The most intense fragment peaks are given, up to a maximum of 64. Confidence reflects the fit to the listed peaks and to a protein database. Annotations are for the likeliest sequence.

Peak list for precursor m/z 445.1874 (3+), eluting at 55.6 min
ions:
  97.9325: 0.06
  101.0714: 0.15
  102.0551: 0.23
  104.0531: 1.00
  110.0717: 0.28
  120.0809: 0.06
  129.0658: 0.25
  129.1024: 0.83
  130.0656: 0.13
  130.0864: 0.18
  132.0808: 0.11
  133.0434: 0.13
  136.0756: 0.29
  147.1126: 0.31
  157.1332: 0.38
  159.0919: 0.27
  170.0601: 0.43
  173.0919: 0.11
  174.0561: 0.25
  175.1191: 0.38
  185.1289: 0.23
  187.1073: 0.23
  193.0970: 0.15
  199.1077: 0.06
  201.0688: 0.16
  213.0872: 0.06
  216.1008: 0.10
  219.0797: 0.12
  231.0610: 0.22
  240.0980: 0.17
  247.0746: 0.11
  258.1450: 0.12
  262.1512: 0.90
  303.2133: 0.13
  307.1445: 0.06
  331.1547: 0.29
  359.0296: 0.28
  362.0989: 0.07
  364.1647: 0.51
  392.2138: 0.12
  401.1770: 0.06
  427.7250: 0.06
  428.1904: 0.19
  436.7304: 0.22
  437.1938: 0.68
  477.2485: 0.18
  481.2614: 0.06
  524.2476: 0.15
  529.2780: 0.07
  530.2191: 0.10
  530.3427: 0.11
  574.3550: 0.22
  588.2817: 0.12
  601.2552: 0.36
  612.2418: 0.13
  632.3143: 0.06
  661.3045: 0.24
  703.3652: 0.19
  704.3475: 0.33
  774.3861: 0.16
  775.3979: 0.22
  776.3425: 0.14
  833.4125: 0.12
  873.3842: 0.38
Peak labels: 104.0531 M immonium; 262.1512 y2; 437.1938 y7^2+; 175.1191 y1; 873.3842 y7; 331.1547 y5^2+; 110.0717 H immonium; 661.3045 y5; 428.1904 y7-18^2+; 524.2476 y4; 776.3425 y6; 612.2418 internal PDHFD; 219.0797 a2; 247.0746 b2; 362.0989 b3; 120.0809 F immonium
Possible sequences:
1) MDDVPDHFDSR, 99%
Mods: none
Molecular formula: C55H80N16O21S
Error: -0.1 ppm
Share of listed intensity explained: 35%
Source protein: Peptidase C1A papain C-terminal domain-containing protein (NEMVEDRAFT_v1g191860, A7SNX0)
Position in protein: 1-11
Protein's organism: Nematostella vectensis
Precursor neutral mass: 1332.540 Da

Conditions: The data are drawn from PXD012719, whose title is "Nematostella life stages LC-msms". Organism of origin: Nematostella vectensis. Protease: trypsin. Which instrument and fragmentation? Q Exactive and HCD.